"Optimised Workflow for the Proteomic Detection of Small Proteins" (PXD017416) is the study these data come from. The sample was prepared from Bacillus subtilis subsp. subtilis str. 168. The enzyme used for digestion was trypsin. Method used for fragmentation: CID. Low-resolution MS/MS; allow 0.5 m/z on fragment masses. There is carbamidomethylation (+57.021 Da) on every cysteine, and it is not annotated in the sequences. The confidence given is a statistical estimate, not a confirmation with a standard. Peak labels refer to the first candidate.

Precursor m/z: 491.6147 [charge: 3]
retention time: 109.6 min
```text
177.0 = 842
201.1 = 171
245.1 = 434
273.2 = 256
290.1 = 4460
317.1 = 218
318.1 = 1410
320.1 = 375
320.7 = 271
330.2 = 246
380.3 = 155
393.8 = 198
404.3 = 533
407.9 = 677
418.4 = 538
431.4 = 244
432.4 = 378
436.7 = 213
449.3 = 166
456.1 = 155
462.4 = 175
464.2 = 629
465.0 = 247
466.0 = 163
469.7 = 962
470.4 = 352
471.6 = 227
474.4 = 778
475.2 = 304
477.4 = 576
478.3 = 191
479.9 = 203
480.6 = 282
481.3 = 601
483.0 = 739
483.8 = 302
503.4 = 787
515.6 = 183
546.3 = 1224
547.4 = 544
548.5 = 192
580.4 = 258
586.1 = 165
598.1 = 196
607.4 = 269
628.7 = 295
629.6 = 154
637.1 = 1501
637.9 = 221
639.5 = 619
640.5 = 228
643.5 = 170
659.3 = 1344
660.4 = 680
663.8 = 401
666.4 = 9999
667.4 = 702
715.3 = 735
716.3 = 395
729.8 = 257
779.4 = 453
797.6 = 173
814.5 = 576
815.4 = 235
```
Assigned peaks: y3+ +K[Carbamyl]IK (431.4); y4+ +D (546.3); y5+ +L (659.3); y10++ (580.4); y11++ +L (637.1); b7+ (715.3); b8+ +V (814.5); b11++ +LDK[Carbamyl] (607.4); y4+ isotope (547.4); y5+ isotope (660.4); b7+ isotope (716.3); b8+ isotope (815.4)
Plausible peptides:
1) SLLESANVLDK[Carbamyl]IK [85%]
2) SLLESANVLDKIK[Carbamyl] [5%]
The peaks do not settle the modification site.
Mods: carbamylation on K11
Chemical formula: C64H113N17O22
Monoisotopic mass: 1471.8246 Da
Mass error: -1.6 ppm
Explained intensity: 19%
Bonds covered: 7 of 12
Species: Bacillus subtilis
Precursor neutral mass: 1471.822 Da
Stretches of unproven order: S1-L2, E4-N7, I12-K13